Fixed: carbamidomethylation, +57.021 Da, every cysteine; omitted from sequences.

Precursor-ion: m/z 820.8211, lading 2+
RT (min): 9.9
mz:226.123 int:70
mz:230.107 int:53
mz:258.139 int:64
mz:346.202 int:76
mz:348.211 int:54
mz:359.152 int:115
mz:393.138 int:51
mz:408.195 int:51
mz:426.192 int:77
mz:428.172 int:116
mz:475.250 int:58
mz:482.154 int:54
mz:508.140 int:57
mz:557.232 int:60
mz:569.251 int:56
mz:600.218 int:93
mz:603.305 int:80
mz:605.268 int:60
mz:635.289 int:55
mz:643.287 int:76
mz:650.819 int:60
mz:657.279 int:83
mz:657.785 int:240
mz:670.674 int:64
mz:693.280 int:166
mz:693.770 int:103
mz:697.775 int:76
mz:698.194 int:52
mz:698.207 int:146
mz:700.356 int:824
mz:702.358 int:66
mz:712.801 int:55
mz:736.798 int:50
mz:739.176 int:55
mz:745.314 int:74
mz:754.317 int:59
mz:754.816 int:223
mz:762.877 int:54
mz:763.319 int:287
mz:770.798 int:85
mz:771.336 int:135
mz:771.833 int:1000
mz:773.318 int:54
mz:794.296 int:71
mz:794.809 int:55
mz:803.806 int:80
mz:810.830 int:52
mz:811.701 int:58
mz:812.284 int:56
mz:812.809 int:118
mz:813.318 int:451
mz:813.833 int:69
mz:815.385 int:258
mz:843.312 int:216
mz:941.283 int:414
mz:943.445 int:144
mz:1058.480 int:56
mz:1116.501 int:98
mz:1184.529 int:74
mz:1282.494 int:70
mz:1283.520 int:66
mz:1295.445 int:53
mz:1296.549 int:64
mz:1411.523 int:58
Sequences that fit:
1) TQES[Phospho]GDQDPQEAQK: firm
Calculated mass: 1639.6363 Da | Cleavages seen: 9 of 13 | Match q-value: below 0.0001 | From protein: Ladinin-1 (LAD1, O00515) | Residues the ladder does not order: T1-Q2, S4-G5, A12-K14
Identified fragments: 258.139 -> y2-NH3, 346.202 -> y3, 359.152 -> b3, 408.195 -> y7²⁺, 428.172 -> b4-H3PO4, 475.250 -> y4, 508.140 -> b4-H2O, 600.218 -> b6-H3PO4, 603.305 -> y5, 657.279 -> y12-H3PO4²⁺, 698.207 -> b6, 700.356 -> y6, 771.833 -> prec-H3PO4²⁺, 815.385 -> y7, 843.312 -> b8-H3PO4, 941.283 -> b8, 943.445 -> y8, 1058.480 -> y9, 1184.529 -> y11-H3PO4, 1282.494 -> y11, 1295.445 -> b11, 1411.523 -> y12

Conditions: The sample analysed here came from Homo sapiens. The protease used was trypsin. The mass spectrometer used for acquisition was autoflex.